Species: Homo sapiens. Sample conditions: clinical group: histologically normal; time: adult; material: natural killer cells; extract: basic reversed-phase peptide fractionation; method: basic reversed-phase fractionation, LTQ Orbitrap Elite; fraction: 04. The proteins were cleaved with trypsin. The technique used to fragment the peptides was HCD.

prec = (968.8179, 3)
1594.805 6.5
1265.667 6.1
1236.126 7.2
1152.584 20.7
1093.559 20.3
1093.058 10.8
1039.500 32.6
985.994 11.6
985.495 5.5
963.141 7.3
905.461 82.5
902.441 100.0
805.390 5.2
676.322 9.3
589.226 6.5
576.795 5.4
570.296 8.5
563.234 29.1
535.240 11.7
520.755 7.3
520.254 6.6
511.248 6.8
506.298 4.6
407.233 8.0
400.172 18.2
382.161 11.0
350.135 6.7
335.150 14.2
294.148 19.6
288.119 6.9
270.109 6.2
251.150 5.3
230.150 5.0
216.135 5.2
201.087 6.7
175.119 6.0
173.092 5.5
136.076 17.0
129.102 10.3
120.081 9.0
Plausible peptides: {"EASFDGISKFEVNNTILHPEIVEC[+57.0215]R": "99%"}
Elemental formula: C127H198N34O42S | Error: +6.7 ppm | Bonds covered: 12 of 24 | Protein match: Xaa-Pro dipeptidase (PEPD, P12955) | Location: 160-184 | Protein's organism: Homo sapiens | Order taken from the database: E1-A2, F4-I7, S8-K9, F10-V12, N13-T15, E20-E23
What each peak is:
1594.805 6.5 "y13+"
1265.667 6.1 "y10+"
1236.126 7.2 "n/a"
1152.584 20.7 "y9+"
1093.559 20.3 "y18++ isotope"
1093.058 10.8 "y18++"
1039.500 32.6 "y8+"
985.994 11.6 "y16++ isotope"
985.495 5.5 "y16++"
963.141 7.3 "p-NH3+++"
905.461 82.5 "n/a"
902.441 100.0 "y7+"
805.390 5.2 "y6+"
676.322 9.3 "n/a"
589.226 6.5 "b6-H2O+"
576.795 5.4 "y9++"
570.296 8.5 "n/a"
563.234 29.1 "n/a"
535.240 11.7 "n/a"
520.755 7.3 "y8++ isotope"
520.254 6.6 "y8++"
511.248 6.8 "y8-H2O++"
506.298 4.6 "n/a"
407.233 8.0 "n/a"
400.172 18.2 "n/a"
382.161 11.0 "n/a"
350.135 6.7 "internal-SFD"
335.150 14.2 "y2+"
294.148 19.6 "n/a"
288.119 6.9 "b3+"
270.109 6.2 "b3-H2O+"
251.150 5.3 "internal-LH"
230.150 5.0 "n/a"
216.135 5.2 "internal-SK"
201.087 6.7 "b2+"
175.119 6.0 "y1+"
173.092 5.5 "a2+"
136.076 17.0 "n/a"
129.102 10.3 "n/a"
120.081 9.0 "imm(F)"